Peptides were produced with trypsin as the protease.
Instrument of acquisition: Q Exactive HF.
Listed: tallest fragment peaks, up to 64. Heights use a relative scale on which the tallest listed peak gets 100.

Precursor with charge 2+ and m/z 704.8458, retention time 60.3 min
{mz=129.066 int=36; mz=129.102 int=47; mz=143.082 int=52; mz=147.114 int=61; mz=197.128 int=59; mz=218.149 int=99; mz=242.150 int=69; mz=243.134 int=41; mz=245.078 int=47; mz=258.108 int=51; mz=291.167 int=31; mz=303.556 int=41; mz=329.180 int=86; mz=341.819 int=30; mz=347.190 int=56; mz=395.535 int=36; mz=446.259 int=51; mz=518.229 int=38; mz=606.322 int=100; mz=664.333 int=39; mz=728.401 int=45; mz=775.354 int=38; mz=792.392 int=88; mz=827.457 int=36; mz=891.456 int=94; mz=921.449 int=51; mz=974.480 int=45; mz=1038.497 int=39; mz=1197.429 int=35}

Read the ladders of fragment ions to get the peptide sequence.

Since the precursor at m/z 704.8458 has charge 2+, its neutral mass is 1407.677 Da.

y fragments, read from the C-terminus, starting with one water and one proton (19.018):
y1 147.114: +128.096 = K
y2 218.149: +71.035 = A
y3 347.190: +129.041 = E
y4 446.259: +99.069 = V
y6 664.333: +218.074 = possibly A + M(+15.99), or M + S
y7 792.392: +128.059 = Q
y8 891.456: +99.064 = V
y9 1038.497: +147.041 = M(+15.99)
From: last y ion; to: whole peptide (MH+); difference: 370.19 = a gap, left open

The b series is read from the N-terminus and starts from a proton (1.007):
b(n) 129.066: +128.059 = possibly Q, or A + G
b(n) 242.150: +113.084 = L/I
b(n) 518.229: +276.079 = possibly E + M(+15.99)

Between the cleavages of b 242.150 and y 1038.497, by the precursor mass: 129.04 = E

These singly charged ions give only part of the sequence: [gap 128.059]LEM[Oxidation]VQ[gap 218.074]VEAK. Mass does not tell L from I, so L stands for either.

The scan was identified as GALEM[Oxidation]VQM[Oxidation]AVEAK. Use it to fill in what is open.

The gap of 128.059 is GA, calculated 128.059.
The gap of 218.074 is M[Oxidation]A, calculated 218.073.
Peptide mass: 1407.674 Da (calculated).

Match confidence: 99%
Labelled peaks:
218.149	y(2)
891.456	y(8)
792.392	y(7)
329.180	y(3)-18
242.150	b(3)
147.114	y(1)
347.190	y(3)
446.259	y(4)
129.102	y(1)-18
243.134	LE internal
664.333	y(6)
1038.497	y(9)
518.229	b(5)
775.354	y(7)-17
129.066	b(2)
827.457	y(8)-64
Likely also present: AADETWEPFASGK (2+), giving b(2) 143.082, b(3) 258.108, y(3) 291.167, y(6) 606.322, y(8) 921.449